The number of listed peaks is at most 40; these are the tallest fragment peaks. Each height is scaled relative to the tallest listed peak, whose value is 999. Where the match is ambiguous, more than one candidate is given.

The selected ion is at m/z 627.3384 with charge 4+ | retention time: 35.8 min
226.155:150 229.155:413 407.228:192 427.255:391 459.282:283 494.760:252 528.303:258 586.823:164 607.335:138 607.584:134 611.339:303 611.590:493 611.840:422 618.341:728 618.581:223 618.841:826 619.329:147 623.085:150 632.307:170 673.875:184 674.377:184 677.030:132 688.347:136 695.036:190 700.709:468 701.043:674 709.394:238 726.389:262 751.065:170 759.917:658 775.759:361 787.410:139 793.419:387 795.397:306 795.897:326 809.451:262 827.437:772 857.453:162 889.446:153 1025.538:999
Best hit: KQVM[Oxidation]EEKVTATNVDIARVAPKY [0.99]
Molecular formula: C109H184N30O35S | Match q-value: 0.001 | Protein's organism: Chlamydomonas reinhardtii | Precursor neutral mass: 2505.324 Da | Residues the ladder does not order: Q2-E5, E6-K7, T11-N12, V13-D14, I15-V18, P20-K21
Assignments: y3 407.228, y8++ 459.282, b8++ 494.760, precursor-CH4SO++++ 611.339, precursor-CH4SO++++ M+1 611.590, precursor-CH4SO++++ M+2 611.840, precursor-NH3++++ 623.085, b5 632.307, y12++ 673.875, y12++ M+1 674.377, b18+++ 677.030, b12++ 688.347, b19+++ 700.709, b19+++ M+1 701.043, y13++ 709.394, y14++ 759.917, b21+++ 775.759, y21+++ 793.419, b14++ 795.397, b14++ M+1 795.897, y15++ 809.451, b7 889.446

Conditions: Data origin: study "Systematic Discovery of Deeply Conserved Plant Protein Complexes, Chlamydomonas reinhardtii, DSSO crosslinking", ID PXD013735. The specimen is from Chlamydomonas reinhardtii. Experimental condition: run type: fraction series; strain: UTEX 90; material: whole-cell native extract; treatment: DSSO crosslinking (0.5 mM, 1 hour); extract: size exclusion chromatography fraction of native extract; fraction: SEC fraction 16. Digestion protease: chymotrypsin. Setup: Orbitrap Fusion Lumos, CID.